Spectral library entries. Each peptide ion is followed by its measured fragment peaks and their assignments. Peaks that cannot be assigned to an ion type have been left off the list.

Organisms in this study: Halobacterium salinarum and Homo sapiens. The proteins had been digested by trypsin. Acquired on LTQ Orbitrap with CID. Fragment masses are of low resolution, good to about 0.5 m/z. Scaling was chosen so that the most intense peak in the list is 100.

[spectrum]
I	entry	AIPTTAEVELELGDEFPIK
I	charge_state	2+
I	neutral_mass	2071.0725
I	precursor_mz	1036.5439
{787.0, 9} <y7-H2O>
{805.3, 38} <y7>
{836.4, 21} <y15-H2O++>
{912.3, 14} <b9>
{918.4, 24} <y8>
{944.4, 61} <y17++>
{1007.4, 7} <b10-H2O>
{1154.3, 31} <b11>
{1160.5, 17} <y10>
{1267.4, 50} <b12>
{1289.4, 11} <y11>
{1324.3, 33} <b13>
{1388.6, 14} <y12>
{1439.6, 9} <b14>
{1568.4, 51} <b15>
{1697.5, 11} <b16-H2O>
{1715.4, 100} <b16>
{1925.6, 22} <b18>
Match probability: 0.99

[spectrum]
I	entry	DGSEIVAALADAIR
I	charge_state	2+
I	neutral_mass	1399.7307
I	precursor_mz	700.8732
{241.9, 2} <b3-H2O>
{260.1, 3} <b3>
{288.1, 19} <y2>
{359.2, 10} <y3>
{371.1, 3} <b4-H2O>
{388.9, 4} <b4>
{474.2, 93} <y4>
{502.1, 16} <b5>
{545.2, 83} <y5>
{583.1, 8} <b6-H2O>
{601.2, 26} <b6>
{643.8, 40} <y13++>
{654.2, 6} <b7-H2O>
{658.3, 47} <y6>
{672.1, 33} <b7>
{725.2, 8} <b8-H2O>
{729.4, 31} <y7>
{743.1, 32} <b8>
{782.3, 3} <y8-H2O>
{800.4, 45} <y8>
{838.3, 13} <b9-H2O>
{856.2, 74} <b9>
{857.2, 7} <b9 iso1>
{899.4, 38} <y9>
{909.3, 11} <b10-H2O>
{927.2, 100} <b10>
{1012.5, 10} <y10>
{1042.4, 7} <b11>
{1113.2, 40} <b12>
{1208.3, 15} <b13-H2O>
{1226.3, 64} <b13>
Match probability: 0.99

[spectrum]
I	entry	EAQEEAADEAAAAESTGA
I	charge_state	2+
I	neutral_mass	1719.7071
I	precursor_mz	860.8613
{464.2, 35} <y5>
{535.2, 16} <y6>
{606.1, 12} <y7>
{728.9, 24} <b7>
{748.2, 28} <y9>
{851.6, 33} <parent-H2O++>
{973.2, 26} <b9>
{992.1, 38} <y11>
{1044.4, 36} <b10>
{1115.2, 64} <b11>
{1134.3, 25} <y13>
{1186.2, 48} <b12>
{1257.2, 100} <b13>
{1386.2, 35} <b14>
Match probability: 0.99